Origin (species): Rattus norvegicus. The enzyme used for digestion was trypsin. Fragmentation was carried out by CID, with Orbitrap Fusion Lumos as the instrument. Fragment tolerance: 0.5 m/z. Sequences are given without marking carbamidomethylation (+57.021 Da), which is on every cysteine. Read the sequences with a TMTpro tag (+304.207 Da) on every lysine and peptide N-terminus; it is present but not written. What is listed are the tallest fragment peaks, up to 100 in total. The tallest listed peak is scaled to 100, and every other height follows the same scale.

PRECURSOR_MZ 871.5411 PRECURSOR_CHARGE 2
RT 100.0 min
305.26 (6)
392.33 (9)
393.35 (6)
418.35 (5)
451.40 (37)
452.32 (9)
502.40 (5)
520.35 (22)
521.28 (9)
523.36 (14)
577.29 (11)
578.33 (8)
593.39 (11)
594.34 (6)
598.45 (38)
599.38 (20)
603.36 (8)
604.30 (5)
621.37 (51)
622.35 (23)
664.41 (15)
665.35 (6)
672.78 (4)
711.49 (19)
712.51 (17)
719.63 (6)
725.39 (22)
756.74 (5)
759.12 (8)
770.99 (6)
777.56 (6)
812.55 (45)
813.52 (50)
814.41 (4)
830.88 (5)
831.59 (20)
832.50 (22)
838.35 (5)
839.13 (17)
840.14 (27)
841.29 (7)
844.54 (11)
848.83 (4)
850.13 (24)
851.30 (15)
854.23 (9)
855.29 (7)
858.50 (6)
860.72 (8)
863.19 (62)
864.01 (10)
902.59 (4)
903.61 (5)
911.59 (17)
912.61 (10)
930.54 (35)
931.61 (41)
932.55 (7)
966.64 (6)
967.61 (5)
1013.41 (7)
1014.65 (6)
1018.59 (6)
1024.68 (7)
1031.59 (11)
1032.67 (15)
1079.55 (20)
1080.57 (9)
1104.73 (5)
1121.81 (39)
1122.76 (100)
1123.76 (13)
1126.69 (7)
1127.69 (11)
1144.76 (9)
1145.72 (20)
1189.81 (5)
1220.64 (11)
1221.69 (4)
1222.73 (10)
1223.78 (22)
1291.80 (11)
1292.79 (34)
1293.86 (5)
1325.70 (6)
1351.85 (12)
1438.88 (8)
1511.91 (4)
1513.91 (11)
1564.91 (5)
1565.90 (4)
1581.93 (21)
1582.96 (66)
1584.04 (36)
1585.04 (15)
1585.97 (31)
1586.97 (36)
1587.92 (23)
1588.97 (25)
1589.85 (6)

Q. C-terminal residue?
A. Lysine, symbol K.

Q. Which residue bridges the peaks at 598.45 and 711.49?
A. The observed gap, 113.04, agrees with the residue mass of leucine or isoleucine (L/I), 113.08.

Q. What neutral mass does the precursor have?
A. Using (m/z − 1.00728) × 2, the mass is 1741.068 Da.

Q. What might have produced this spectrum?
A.
  SQTPLVTLFK (very high, 99%)

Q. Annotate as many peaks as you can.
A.
y1 451.40
y2 598.45
y3 711.49
y4 812.55
y5 911.59
y6 1024.68
y7 1121.81
y8 1222.73
b1 392.33
b2 520.35
b3 621.37
b5 831.59
b6 930.54
b7 1031.59
b8 1144.76
b9 1291.80
y7-NH3 1104.73
b2-H2O 502.40
b3-H2O 603.36
b5-H2O 813.52
b8-H2O 1126.69
b8-NH3 1127.69
a3 593.39
a6 902.59
y1 M+1 452.32
b2 M+1 521.28
b3 M+1 622.35

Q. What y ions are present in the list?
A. y1, y2, y3, y4, y5, y6, y7 and y8.

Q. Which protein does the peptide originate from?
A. Pro-opiomelanocortin (Pomc, P01194), residues 214 to 223.

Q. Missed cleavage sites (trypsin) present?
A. Missed cleavages: none.

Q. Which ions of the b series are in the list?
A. b1, b2, b3, b5, b6, b7, b8 and b9.